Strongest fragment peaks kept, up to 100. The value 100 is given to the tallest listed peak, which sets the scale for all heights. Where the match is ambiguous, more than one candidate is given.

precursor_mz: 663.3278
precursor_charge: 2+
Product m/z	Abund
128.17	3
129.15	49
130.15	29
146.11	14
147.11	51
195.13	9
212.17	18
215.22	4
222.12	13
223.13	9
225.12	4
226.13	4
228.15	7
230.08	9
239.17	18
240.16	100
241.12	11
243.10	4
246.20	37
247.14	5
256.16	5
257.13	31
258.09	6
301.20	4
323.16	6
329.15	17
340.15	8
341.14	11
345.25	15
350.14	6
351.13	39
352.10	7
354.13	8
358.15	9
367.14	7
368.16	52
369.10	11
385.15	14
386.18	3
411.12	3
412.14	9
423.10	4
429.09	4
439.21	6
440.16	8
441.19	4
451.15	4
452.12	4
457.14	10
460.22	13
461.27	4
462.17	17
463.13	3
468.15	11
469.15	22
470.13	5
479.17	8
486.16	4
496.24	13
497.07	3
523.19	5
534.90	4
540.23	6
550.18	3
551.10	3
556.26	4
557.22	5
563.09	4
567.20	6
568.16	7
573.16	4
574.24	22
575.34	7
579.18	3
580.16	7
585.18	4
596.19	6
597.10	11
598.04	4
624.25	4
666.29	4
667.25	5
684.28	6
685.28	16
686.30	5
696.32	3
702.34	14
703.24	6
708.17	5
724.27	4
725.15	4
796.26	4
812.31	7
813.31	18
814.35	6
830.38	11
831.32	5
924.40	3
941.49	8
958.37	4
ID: [Ammonia-loss]-QQQQQQNDVVK
Reliability: 0.99
Formula: C54H88N18O21
Theoretical neutral mass: 1324.6371 Da
From protein: Ras-related protein Rab-35 (Rab35, Q6PHN9)
Location: 179-189
Residues the ladder does not order: Q1-Q2
Fragment matches: 147.11 -> y(1), 246.20 -> y(2), 345.25 -> y(3), 460.22 -> y(4), 574.24 -> y(5), 702.34 -> y(6), 830.38 -> y(7), 240.16 -> b(2), 368.16 -> b(3), 496.24 -> b(4), 624.25 -> b(5), 129.15 -> y(1)-H2O, 228.15 -> y(2)-H2O, 941.49 -> y(8)-NH3, 222.12 -> b(2)-H2O, 350.14 -> b(3)-H2O, 351.13 -> b(3)-NH3, 479.17 -> b(4)-NH3, 212.17 -> a(2), 340.15 -> a(3), 468.15 -> a(4), 352.10 -> b(3)-NH3 iso1, 369.10 -> b(3) iso1, 461.27 -> y(4) iso1, 497.07 -> b(4) iso1, 575.34 -> y(5) iso1, 703.24 -> y(6) iso1, 831.32 -> y(7) iso1

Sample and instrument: This sample is of Mus musculus origin. Spinal cord lysates (100 µg) separated by 10% SDS-PAGE, Coomassie stained, each lane cut into six slices, in-gel trypsin digestion, C18 desalting; LC-MS/MS on Orbitrap Fusion Lumos. Sample details: material: spinal cord lysate; extract: SDS-PAGE gel slice, in-gel trypsin digest. Instrument used: Orbitrap Fusion Lumos. Low-resolution MS/MS; allow 0.5 m/z on fragment masses.